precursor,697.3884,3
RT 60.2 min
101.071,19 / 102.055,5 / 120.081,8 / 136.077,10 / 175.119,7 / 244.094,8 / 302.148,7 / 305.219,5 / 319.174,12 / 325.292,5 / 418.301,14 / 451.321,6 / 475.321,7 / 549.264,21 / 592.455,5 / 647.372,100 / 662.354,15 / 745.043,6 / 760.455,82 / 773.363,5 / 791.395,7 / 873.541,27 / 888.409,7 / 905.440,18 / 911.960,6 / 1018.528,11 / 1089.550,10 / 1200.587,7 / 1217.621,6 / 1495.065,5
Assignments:
101.071 imm. Q
102.055 imm. E
175.119 y1
244.094 int(NE)
302.148 y3-NH3
305.219 whole tag
319.174 y3
418.301 b1
475.321 b2
549.264 y5
647.372 b4
662.354 y6
760.455 b5
791.395 y7
873.541 b6
888.409 y8-NH3
905.440 y8
1018.528 y9
1089.550 y10
1200.587 y11-NH3
1217.621 y11
ID: [+304.2071]-LGGDLLQALNEITESGR
Confidence: 0.99
Chemical formula: C83[13C]7H153N23[15N]2O31
Monoisotopic mass: 2089.1340 Da
Mass error: +4.5 ppm
Cleavages seen: 13 of 16
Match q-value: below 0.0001
Organism: Mus musculus

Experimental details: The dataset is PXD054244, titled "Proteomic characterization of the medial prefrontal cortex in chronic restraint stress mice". Taxonomy: Mus musculus. Sample conditions: material: medial prefrontal cortex. Proteins were proteolysed with trypsin. Spectrometer: Orbitrap Fusion Lumos.